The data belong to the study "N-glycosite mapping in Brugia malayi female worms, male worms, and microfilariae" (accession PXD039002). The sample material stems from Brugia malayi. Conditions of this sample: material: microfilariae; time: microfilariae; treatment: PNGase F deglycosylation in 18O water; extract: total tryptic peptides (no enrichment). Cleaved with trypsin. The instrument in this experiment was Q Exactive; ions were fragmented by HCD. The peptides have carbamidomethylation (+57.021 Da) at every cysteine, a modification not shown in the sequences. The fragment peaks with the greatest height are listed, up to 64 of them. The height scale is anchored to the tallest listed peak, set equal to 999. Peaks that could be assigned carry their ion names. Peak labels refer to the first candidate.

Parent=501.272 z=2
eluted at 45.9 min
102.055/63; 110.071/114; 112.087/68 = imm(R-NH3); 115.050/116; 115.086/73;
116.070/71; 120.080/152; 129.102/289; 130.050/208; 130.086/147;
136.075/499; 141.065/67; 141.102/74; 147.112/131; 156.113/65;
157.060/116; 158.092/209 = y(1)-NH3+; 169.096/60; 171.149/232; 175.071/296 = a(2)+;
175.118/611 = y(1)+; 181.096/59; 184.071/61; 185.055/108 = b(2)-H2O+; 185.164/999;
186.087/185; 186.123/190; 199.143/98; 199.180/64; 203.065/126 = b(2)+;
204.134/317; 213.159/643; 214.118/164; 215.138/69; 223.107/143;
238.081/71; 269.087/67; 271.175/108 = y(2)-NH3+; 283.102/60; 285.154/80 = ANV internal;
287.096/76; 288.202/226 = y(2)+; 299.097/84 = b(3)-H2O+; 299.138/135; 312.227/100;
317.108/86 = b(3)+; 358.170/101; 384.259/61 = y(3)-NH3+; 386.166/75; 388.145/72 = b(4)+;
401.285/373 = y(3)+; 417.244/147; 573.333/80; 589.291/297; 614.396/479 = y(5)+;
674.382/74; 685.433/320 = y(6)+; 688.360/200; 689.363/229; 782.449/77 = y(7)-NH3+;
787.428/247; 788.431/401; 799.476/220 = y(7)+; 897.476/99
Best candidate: DSNANVLLR 99%
Formula: C41H72N14O15 | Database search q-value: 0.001 | Protein match: BMA-NSY-4 (bma-nsy-4, A0A0K0JN50) | Species: Brugia malayi | Neutral mass: 1000.529 Da | Order not fixed by the main ion series: D1-S2, N5-V6
Likely co-fragmented peptide: LVVVGDGGVGK, 2+, precursor 500.30. Ions: 147.11 y(1)+, 204.13 y(2)+, 213.16 b(2)+, 312.23 b(3)+, 417.24 y(5)+, 589.29 y(7)+, 688.36 y(8)+, 787.43 y(9)+